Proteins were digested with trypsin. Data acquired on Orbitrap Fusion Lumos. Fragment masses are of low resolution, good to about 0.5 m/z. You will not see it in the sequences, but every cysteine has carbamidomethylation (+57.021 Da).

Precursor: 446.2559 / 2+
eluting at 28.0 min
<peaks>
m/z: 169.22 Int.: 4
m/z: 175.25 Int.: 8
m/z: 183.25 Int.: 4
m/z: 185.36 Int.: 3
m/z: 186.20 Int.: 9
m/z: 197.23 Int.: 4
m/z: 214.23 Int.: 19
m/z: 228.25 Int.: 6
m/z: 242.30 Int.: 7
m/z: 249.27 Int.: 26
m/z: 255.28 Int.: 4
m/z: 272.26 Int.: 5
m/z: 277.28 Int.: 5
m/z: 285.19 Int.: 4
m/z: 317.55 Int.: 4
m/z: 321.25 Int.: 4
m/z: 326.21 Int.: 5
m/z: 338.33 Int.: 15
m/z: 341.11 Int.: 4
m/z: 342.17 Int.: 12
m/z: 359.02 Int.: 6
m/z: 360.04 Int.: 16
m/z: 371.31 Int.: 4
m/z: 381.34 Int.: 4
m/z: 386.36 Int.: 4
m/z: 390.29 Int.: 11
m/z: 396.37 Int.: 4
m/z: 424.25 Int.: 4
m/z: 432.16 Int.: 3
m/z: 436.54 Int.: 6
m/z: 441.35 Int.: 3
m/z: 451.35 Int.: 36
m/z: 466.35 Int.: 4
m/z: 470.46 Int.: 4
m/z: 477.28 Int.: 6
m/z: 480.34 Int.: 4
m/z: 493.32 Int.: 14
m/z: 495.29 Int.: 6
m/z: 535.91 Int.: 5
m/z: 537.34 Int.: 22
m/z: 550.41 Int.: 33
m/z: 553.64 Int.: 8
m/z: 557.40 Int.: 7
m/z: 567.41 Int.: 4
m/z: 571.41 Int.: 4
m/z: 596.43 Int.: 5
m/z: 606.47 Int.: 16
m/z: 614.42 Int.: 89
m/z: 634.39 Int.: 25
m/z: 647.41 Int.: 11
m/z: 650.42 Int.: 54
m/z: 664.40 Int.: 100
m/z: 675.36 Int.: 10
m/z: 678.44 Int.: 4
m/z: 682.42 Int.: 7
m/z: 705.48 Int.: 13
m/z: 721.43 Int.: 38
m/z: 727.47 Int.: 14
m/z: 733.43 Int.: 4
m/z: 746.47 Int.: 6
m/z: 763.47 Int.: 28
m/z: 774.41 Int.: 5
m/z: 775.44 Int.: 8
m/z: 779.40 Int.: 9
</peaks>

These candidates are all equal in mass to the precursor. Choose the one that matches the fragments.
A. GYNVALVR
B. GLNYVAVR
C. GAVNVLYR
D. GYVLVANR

C. b and y ions with a match: 2 for A, 3 for B, 9 for C and 2 for D.

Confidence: high
Peak labels: 175.25: y1, 338.33: y2, 451.35: y3, 550.41: y4, 664.40: y5, 763.47: y6, 228.25: b3, 342.17: b4, 441.35: b5, 321.25: y2-NH3, 647.41: y5-NH3, 746.47: y6-NH3, 424.25: b5-NH3, 537.34: b6-NH3